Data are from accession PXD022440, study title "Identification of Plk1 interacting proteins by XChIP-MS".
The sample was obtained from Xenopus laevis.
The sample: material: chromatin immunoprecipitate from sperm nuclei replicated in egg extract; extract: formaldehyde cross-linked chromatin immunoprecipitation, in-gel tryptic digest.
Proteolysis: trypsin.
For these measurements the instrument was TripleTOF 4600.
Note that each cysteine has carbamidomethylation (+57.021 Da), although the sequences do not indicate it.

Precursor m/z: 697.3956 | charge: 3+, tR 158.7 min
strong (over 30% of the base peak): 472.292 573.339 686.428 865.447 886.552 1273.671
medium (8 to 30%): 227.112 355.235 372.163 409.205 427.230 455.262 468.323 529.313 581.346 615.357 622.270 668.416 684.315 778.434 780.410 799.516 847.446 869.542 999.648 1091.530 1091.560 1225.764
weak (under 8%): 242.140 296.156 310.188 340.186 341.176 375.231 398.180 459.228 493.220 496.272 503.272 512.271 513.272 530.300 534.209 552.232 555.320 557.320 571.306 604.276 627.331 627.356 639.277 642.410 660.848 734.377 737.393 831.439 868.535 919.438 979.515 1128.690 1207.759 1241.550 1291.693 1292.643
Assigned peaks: 375.231: y3+ +SLR, 472.292: y4+ +P, 573.339: y5+ +T, 686.428: y6+ +L, 799.516: y7+ +I, 886.552: y8+ +S, 1128.690: y10+ +EL, 355.235: b3+ +LIQ, 468.323: b4+ +L, 615.357: b5+ +M(+15.99), 778.434: b6+ +Y, 865.447: b7+ +S, 1091.530: b9+ +PE, 1291.693: b11+ +LS, 455.262: y4-NH3+, 555.320: y5-H2O+, 668.416: y6-H2O+, 868.535: y8-H2O+, 847.446: b7-H2O+, 1273.671: b11-H2O+, 340.186: internal PEL
Sequence: LIQLM(+15.99)YSPELSILTPSLR
Estimated probability: 99%
Modifications: oxidation on M5
Molecular formula: C95H160N22O28S
Calculated mass: 2089.1493 Da
Explained intensity: 60%
Neutral mass: 2089.165 Da
Residues the ladder does not order: L1-Q3, S16-R18